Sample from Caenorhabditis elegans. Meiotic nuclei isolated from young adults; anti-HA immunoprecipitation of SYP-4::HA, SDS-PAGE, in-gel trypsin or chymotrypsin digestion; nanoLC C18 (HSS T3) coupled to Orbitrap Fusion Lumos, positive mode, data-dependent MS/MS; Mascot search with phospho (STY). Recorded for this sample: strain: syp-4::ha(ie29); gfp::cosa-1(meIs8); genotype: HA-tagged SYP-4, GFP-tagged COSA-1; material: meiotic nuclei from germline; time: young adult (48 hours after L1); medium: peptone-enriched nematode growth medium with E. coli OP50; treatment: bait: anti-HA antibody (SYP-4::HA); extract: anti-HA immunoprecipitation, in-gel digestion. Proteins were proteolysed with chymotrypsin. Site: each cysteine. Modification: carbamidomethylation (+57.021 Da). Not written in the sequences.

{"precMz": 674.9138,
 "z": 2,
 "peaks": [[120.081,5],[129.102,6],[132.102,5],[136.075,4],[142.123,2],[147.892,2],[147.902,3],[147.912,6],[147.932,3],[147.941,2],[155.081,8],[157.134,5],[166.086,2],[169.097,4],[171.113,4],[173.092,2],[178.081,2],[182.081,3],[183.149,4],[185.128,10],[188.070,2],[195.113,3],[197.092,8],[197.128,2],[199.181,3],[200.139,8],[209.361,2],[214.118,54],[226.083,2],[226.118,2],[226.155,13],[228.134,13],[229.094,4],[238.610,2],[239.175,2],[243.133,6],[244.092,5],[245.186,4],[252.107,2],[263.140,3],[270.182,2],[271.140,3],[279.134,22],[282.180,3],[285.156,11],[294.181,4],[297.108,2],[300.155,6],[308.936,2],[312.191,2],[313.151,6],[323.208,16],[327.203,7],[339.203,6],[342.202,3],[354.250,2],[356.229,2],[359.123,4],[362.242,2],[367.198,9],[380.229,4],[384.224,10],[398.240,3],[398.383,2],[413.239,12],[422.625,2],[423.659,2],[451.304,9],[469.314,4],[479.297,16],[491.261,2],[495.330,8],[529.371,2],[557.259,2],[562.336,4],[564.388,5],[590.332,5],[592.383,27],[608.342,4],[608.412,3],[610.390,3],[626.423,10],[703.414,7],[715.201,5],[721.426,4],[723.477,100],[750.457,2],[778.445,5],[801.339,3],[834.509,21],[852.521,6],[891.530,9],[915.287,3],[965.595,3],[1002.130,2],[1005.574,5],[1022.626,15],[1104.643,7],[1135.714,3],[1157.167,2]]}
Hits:
- VNLGIEPPKGVLL (prob. 99%)
PTMs: none; Error: +0.3 ppm; Explained intensity: 63%; Bonds covered: 10 of 12; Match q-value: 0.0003; Taxon: Caenorhabditis elegans; Precursor neutral mass: 1347.813 Da
Peaks accounted for:
132.102  y1
245.186  y2
529.371  y5
626.423  y6
723.477  y7
362.242  y7^2+
852.521  y8
965.595  y9
1022.626  y10
1135.714  y11
214.118  b2
327.203  b3
384.224  b4
1005.574  b10
1104.643  b11
834.509  y8-H2O
197.092  b2-NH3
367.198  b4-NH3
479.297  b5-H2O
608.342  b6-H2O
356.229  a4
171.113  int. LG
195.113  int. PP
200.139  int. NL-CO
226.155  int. PK
228.134  int. NL
243.133  int. IE
270.182  int. GVL
285.156  int. NLG
300.155  int. GIE
323.208  int. PPK
380.229  int. PPKG
398.240  int. NLGI
413.239  int. LGIE
495.330  int. PKGVL
592.383  int. PPKGVL